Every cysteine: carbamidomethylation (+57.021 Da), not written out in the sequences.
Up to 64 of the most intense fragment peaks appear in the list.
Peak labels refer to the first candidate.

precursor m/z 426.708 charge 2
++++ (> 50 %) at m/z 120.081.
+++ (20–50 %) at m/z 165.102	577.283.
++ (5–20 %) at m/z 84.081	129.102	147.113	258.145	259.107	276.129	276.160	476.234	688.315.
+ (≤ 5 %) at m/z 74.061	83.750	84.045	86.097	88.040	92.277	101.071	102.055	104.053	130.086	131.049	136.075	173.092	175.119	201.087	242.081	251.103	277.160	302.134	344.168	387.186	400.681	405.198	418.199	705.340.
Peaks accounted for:
mz,ion
147.113,y1 +K
405.198,y3 +EE
476.234,y4 +A
577.283,y5 +T
705.340,y6 +Q
129.102,y1-H2O
130.086,y1-NH3
258.145,y2-H2O
387.186,y3-H2O
688.315,y6-NH3
344.168,y6-H2O^2
259.107,b2-NH3
418.199,precursor-NH3^2
173.092,TA internal
201.087,AE internal
302.134,TAE internal
74.061,Imm-T
84.045,Imm-E-H2O
84.081,Imm-K-NH3
101.071,Imm-Q
102.055,Imm-E
120.081,Imm-F
Ranking:
  FQTAEEK (confidence 0.99)
Monoisotopic mass: 851.4025 Da | Intensity explained: 75% | Bonds covered: 5 of 6 | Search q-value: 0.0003 | Measured neutral mass: 851.401 Da

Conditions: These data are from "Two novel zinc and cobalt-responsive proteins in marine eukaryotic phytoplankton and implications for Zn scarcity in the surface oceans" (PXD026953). The peptides result from digestion with trypsin. Measured on Q Exactive.